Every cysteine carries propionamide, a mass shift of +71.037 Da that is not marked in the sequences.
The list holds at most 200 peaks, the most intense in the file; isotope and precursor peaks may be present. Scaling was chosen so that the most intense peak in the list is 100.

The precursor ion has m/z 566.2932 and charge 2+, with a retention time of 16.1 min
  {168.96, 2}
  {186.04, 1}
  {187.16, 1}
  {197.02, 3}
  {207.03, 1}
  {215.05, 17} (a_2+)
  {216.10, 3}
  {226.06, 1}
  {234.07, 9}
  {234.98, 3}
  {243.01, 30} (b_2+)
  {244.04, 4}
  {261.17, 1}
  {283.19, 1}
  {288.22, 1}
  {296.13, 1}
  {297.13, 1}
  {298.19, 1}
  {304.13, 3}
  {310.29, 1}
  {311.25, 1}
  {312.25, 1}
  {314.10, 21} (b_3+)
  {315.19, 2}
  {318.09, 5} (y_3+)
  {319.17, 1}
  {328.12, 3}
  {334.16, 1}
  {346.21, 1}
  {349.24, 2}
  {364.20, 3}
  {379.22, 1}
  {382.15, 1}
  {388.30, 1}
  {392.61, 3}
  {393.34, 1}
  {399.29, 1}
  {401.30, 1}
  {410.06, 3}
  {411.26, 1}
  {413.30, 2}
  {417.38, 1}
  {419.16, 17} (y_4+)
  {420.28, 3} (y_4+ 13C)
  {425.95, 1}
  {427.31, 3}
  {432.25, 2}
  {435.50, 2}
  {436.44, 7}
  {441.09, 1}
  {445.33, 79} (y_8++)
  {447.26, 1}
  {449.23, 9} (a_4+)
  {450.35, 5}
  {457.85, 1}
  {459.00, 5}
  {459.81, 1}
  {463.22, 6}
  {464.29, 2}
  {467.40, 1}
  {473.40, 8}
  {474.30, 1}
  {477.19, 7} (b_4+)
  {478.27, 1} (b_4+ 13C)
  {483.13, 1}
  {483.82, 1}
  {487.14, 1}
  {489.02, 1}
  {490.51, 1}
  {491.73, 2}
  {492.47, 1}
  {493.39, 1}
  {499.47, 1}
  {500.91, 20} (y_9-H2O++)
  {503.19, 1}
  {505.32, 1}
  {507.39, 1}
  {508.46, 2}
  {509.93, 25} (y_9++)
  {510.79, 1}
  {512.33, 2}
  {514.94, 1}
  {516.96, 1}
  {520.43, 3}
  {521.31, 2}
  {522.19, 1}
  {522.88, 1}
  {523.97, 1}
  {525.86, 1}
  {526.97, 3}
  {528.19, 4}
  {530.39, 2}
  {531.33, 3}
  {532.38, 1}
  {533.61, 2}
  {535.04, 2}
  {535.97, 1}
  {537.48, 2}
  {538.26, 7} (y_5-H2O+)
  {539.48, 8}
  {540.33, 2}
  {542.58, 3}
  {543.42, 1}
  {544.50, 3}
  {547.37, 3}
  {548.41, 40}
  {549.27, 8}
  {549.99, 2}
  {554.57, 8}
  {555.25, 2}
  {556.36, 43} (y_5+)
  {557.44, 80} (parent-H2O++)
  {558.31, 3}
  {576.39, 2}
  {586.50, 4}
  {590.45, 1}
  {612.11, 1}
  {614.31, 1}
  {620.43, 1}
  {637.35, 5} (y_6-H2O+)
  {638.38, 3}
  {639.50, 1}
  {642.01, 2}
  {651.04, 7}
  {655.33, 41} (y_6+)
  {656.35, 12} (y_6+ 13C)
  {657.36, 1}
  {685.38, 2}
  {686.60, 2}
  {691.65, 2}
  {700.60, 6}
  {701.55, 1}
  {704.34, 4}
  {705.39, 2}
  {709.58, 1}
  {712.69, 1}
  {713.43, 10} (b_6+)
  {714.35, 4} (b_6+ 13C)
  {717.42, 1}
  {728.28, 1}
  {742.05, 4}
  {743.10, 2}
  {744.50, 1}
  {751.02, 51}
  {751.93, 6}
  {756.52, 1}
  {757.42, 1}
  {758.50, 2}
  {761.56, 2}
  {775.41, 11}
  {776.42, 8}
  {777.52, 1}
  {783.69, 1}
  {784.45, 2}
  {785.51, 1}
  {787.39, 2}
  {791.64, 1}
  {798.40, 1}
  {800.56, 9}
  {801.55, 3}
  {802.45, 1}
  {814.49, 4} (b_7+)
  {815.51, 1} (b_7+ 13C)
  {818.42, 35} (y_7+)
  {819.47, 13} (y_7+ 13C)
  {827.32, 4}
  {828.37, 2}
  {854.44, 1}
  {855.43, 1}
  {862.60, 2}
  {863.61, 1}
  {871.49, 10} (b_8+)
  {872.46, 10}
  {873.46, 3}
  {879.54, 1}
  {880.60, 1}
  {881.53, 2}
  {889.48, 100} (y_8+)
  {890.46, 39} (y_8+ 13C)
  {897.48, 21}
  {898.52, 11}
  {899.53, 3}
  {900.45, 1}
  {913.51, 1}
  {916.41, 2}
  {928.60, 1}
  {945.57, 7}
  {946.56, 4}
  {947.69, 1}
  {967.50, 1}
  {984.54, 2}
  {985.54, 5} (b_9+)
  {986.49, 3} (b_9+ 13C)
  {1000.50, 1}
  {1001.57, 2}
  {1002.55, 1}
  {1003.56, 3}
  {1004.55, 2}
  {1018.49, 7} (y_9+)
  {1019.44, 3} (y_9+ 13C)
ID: IEAYVHTGNK 99%
Mods: none | Chemical formula: C50H78N14O16 | Calculated mass: 1130.5720 Da | Precursor error: -0.2 ppm | Bonds covered: 9 of 9 | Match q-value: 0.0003 | Measured neutral mass: 1130.572 Da | Stretches of unproven order: none

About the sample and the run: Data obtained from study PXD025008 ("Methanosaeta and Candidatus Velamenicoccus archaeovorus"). The sample: run type: fraction series; organism: Methanosaeta and Candidatus Velamenicoccus archaeovorus (enrichment culture); material: cells; medium: methanogenic medium with limonene as carbon source; extract: 10 000 S pellet (10kS cells); fraction: gel slice 10. Proteolysis was carried out with trypsin. The instrument in this experiment was LTQ Orbitrap Velos; ions were fragmented by CID. Fragment masses are of low resolution, good to about 0.5 m/z.